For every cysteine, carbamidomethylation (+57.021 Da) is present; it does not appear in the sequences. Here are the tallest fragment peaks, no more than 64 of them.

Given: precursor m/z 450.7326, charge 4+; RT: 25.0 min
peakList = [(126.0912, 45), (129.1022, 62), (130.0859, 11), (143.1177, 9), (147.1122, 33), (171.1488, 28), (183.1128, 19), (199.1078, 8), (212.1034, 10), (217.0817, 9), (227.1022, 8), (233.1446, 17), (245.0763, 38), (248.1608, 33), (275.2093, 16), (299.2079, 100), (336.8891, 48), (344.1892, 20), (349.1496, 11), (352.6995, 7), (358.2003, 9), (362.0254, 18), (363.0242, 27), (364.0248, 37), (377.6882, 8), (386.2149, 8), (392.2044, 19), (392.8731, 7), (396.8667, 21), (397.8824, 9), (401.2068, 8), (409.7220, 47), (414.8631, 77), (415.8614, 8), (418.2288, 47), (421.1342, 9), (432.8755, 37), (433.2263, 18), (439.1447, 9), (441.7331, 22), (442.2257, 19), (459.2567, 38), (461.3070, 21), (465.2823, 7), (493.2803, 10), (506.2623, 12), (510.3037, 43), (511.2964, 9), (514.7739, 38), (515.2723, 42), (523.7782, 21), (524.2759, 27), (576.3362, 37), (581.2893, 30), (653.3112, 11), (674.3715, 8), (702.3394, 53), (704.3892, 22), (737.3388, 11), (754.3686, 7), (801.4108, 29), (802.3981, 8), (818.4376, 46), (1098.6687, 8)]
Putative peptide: [+42.0106]-KKPNEDEVNQDSVKK
Est. probability: 98%
PTMs: acetylation on the N-terminus
Matched intensity: 52%
Backbone bonds with an ion: 11 of 14
Source protein: Uncharacterized protein KIAA1143 (KIAA1143, Q96AT1)
Location: 119-133
Organism: Homo sapiens
Measured neutral mass: 1798.901 Da
Order taken from the database: K1-K2, P3-N4, S12-V13
Assignments: 299.2079 b2; 129.1022 y1-18; 409.7220 y7(2+); 818.4376 y7; 510.3037 b4; 515.2723 y9-17(2+); 459.2567 y8(2+); 514.7739 y9-18(2+); 245.0763 int(ED); 576.3362 y5; 147.1122 y1; 581.2893 y10(2+); 801.4108 y7-17; 524.2759 y9(2+) 13C; 704.3892 y6; 461.3070 y4; 523.7782 y9(2+); 344.1892 y6-17(2+); 275.2093 y2; 130.0859 y1-17; 737.3388 b6-17; 212.1034 int(PN); 493.2803 b4-17; 143.1177 a1; 217.0817 int(ED-28); 377.6882 b6(2+); 401.2068 y7-17(2+); 352.6995 y6(2+); 754.3686 b6

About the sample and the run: Sample: Homo sapiens. Digested with trypsin. For these spectra the fragmentation method was HCD.